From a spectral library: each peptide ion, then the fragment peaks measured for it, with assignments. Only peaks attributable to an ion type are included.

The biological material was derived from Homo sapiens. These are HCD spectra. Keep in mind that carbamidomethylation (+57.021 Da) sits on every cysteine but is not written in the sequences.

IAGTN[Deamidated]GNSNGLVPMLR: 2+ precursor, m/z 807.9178
<pre>
[157.134:17] <a2>
[175.119:47] <y1>
[185.129:31] <b2>
[242.150:16] <b3>
[288.204:32] <y2>
[325.188:13] <b4-H2O>
[343.198:32] <b4>
[345.141:13] <internal-AGTN[Deamidated]>
[458.226:49] <b5>
[516.298:999] <y4>
[612.265:15] <b7-NH3>
[615.367:151] <y5>
[629.290:25] <b7>
[687.347:16] <y13++>
[706.855:19] <y14-H2O++>
[707.349:26] <y14-NH3++>
[715.858:102] <y14++>
[728.448:19] <y6>
[751.381:45] <y15++>
[785.477:96] <y7>
[798.914:158] <parent-H2O++>
[799.413:176] <parent-NH3++>
[830.368:16] <b9>
[870.367:21] <b10-NH3>
[887.388:16] <b10>
[899.523:61] <y8>
[982.462:22] <b11-H2O>
[983.446:40] <b11-NH3>
[986.555:82] <y9>
[1000.475:42] <b11>
[1081.533:85] <b12-H2O>
[1082.523:101] <b12-NH3>
[1099.539:194] <b12>
[1157.612:72] <y11>
[1272.640:76] <y12>
[1430.712:27] <y14>
</pre>
Confidence in the match: confident

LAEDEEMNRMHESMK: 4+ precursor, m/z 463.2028
<pre>
[102.055:980] <Imm-E>
[104.053:172] <Imm-M>
[110.072:409] <Imm-H>
[129.102:885] <y1-H2O>
[130.086:735] <y1-NH3>
[147.113:999] <y1>
[157.134:759] <a2>
[185.129:303] <b2>
[278.152:177] <y2>
[365.185:340] <y3>
[494.227:284] <y4>
[516.738:176] <y8++>
[582.260:365] <y9++>
[638.269:120] <y10-NH3++>
[646.779:445] <y10++>
[702.295:140] <y11-H2O++>
[711.300:303] <y11++>
[711.804:322] <y11++ isotope>
[759.802:107] <y12-H2O++>
[760.309:157] <y12-NH3++>
[768.814:914] <y12++>
[824.326:142] <y13-H2O++>
[824.831:192] <y13-NH3++>
[833.339:203] <y13++>
[833.837:284] <y13++ isotope>
</pre>
Confidence in the match: confident